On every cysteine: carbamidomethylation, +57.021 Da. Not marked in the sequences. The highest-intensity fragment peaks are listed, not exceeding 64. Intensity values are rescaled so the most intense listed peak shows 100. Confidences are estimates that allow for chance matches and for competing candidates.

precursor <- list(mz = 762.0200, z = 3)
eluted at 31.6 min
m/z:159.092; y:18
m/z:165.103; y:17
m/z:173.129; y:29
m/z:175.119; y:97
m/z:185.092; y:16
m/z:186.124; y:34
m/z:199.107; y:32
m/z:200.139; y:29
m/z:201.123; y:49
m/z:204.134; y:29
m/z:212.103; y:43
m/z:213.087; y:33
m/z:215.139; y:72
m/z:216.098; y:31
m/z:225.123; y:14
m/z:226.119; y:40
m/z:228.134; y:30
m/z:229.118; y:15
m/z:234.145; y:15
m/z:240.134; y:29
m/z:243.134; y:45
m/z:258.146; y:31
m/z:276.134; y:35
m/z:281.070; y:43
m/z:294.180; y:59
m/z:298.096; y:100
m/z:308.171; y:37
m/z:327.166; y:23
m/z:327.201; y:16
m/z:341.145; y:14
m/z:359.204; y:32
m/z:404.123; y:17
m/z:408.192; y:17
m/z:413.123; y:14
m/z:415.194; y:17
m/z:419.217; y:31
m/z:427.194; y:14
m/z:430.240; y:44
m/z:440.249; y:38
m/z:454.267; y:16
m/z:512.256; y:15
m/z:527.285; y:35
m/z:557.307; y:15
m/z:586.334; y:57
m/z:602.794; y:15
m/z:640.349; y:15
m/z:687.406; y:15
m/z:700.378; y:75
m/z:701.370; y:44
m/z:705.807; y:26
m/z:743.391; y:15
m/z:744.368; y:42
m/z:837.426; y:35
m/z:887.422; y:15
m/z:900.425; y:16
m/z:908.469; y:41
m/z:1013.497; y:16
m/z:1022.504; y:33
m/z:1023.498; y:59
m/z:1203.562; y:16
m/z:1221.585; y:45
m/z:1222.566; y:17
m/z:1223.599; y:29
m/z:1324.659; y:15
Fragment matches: y1+ (175.119) | y3+ (359.204) | y4+ (430.240) | y6+ (586.334) | y7+ (700.378) | y8+ (837.426) | y8++ (419.217) | y9+ (908.469) | y10+ (1023.498) | y10++ (512.256) | y12+ (1223.599) | y13+ (1324.659) | b2+ (298.096) | b3+ (413.123) | int GVA (228.134)
Match: CHDGTIEFTSIDAHNGVAPSR
Confidence: 99%
Calculated mass: 2283.0338 Da | Precursor error: +1.9 ppm | Share of listed intensity explained: 33% | Backbone bonds with an ion: 12 of 20 | Protein's organism: Homo sapiens | Measured neutral mass: 2283.038 Da

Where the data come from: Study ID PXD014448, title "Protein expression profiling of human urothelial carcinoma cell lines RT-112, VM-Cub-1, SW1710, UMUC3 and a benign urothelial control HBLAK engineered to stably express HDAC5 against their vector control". Species: Homo sapiens. The sample was digested using trypsin. Data were collected with HCD fragmentation on Q Exactive.